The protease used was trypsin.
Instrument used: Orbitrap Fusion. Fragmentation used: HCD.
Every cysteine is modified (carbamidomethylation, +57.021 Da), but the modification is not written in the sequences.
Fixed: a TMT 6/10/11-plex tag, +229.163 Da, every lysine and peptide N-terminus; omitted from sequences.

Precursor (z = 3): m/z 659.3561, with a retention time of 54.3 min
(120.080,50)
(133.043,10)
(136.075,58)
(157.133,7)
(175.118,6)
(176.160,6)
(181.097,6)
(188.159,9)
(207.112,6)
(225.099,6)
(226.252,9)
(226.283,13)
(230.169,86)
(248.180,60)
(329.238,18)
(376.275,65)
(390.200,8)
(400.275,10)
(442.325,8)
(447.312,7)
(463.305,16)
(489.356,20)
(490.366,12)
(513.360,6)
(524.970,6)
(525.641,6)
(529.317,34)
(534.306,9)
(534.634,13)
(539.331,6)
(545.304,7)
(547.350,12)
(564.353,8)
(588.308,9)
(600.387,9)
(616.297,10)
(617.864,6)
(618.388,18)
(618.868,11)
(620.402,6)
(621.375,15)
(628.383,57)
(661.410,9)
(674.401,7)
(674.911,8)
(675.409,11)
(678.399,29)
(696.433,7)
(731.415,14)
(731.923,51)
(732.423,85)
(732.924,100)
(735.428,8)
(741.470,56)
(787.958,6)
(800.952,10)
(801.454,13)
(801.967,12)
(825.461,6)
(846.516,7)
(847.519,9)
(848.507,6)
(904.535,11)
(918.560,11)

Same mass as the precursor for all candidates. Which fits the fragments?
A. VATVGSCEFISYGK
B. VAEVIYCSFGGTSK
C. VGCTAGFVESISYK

Candidate B.

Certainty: very high, 99%
Fragment matches: 120.080 [F immonium], 133.043 [C(cam) immonium], 136.075 [Y immonium], 230.169 [tag ion], 329.238 [b1], 376.275 [y1], 400.275 [b2], 463.305 [y2], 529.317 [b3], 564.353 [y3], 600.387 [a4], 621.375 [y4], 628.383 [b4], 678.399 [y5], 741.470 [b5], 825.461 [y6], 904.535 [b6]